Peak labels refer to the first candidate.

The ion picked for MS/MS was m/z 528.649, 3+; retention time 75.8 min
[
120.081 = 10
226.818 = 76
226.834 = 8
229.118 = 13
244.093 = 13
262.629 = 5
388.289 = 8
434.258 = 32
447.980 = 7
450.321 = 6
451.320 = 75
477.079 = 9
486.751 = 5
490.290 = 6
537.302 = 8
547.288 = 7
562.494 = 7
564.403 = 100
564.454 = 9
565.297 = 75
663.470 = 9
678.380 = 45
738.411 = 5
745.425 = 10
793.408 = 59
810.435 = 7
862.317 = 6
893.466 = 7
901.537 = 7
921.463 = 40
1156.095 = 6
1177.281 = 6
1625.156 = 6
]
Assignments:
451.320 → y1 +K[TMTpro]
564.403 → y2 +L
663.470 → y3 +V
434.258 → b1 +[TMTpro]-E
565.297 → b2 +M
678.380 → b3 +L
793.408 → b4 +D
921.463 → b5 +Q
547.288 → b2-H2O
537.302 → a2
893.466 → a5
229.118 → int LD
244.093 → int DQ
Best hit: [TMTpro]-EMLDQVLK[TMTpro]
Conf.: 99%
Alternatives: -
PTMs: a TMTpro tag on the N-terminus and a TMTpro tag on K8
Formula: C58[13C]14H124N12[15N]4O20S
Calculated mass: 1582.9250 Da
Explained intensity: 70%
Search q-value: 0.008
Residues the ladder does not order: none

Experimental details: Cleavage enzyme: trypsin. Acquisition instrument: Orbitrap Fusion Lumos.